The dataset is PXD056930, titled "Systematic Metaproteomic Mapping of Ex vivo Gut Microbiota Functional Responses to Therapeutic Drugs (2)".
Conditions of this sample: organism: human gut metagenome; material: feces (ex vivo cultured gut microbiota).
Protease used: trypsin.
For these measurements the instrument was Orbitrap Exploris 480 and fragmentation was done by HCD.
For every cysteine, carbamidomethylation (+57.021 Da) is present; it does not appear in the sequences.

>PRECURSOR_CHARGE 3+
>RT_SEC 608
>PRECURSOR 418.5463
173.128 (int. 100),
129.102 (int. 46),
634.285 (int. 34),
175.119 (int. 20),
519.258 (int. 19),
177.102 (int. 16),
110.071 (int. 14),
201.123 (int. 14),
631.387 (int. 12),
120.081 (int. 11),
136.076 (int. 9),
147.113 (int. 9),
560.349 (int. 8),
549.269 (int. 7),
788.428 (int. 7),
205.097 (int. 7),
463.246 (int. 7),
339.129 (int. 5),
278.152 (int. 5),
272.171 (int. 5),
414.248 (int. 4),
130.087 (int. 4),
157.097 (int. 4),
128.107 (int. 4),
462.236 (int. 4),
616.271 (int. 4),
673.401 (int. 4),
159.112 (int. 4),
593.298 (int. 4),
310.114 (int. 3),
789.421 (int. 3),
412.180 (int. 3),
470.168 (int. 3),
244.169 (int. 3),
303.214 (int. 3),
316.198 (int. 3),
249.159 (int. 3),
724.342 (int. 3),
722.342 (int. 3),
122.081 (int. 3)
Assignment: GVDGHDADAIKR
Assignment confidence: 0.99
Calculated monoisotopic mass: 1252.6160 Da
Explained intensity: 28%
Interpreted peaks:
y1 +R 175.119
y2 +K 303.214
y4++ +AI 244.169
y6 +AD 673.401
y7 +D 788.428
y8++ +H 463.246
y10++ +DG 549.269
b2 +GV 157.097
a2 129.102
internal-DGH 310.114
H immonium 110.071